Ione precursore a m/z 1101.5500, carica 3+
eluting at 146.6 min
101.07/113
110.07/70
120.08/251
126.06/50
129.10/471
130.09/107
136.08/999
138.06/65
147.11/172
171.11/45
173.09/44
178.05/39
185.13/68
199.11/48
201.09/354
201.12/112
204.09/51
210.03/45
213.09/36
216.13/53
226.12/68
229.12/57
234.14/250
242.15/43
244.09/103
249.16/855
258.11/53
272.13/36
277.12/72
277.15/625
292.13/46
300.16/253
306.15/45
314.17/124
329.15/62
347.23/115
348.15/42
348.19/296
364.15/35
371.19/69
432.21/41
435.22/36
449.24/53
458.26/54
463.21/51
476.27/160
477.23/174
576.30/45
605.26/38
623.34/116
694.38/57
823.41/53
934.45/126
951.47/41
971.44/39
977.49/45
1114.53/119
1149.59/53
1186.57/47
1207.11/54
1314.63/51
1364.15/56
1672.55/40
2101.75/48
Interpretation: YLAEVAAGDDKKGIVDQSQQ[+0.9840]AYQEAFEISK
ID confidence: likely, 65%
Alternative assignments: YLAEVAAGDDKKGIVDQ[+0.9840]SQQAYQEAFEISK [long shot, 10%]; YLAEVAAGDDKKGIVDQSQ[+0.9840]QAYQEAFEISK [long shot, 5%]
The fragments leave the site open.
Identified fragments under the best match:
147.11,y1
234.14,y2
347.23,y3
476.27,y4
623.34,y5
694.38,y6
823.41,y7
951.47,y8
1114.53,y9
1314.63,y11
1149.59,y20++
1207.11,y21++
1364.15,y25++
277.15,b2
348.19,b3
477.23,b4
576.30,b5
129.10,y1-H2O
130.09,y1-NH3
216.13,y2-H2O
458.26,y4-H2O
934.45,y8-NH3
249.16,a2
449.24,a4
171.11,internal VA
173.09,internal AE-CO
185.13,internal LA
201.09,internal AE
201.12,internal IS
229.12,internal EV
242.15,internal VAA
244.09,internal DQ
258.11,internal QQ[+0.9840]
292.13,internal YQ
300.16,internal AEV
314.17,internal LAE
329.15,internal QQ[+0.9840]A
348.15,internal EAF
364.15,internal Q[+0.9840]AY
371.19,internal AEVA
101.07,imm Q
120.08,imm F
136.08,imm Y

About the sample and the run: Taxonomy: Homo sapiens. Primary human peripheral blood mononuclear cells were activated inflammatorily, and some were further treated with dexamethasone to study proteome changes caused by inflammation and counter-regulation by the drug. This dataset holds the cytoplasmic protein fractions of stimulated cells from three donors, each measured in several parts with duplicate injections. Experimental condition: material: peripheral blood mononuclear cells; treatment: inflammatory stimulation; extract: cytoplasmic protein fraction; method: Q Exactive, shotgun LC-MS/MS. The protease here was trypsin. Frag. method: HCD.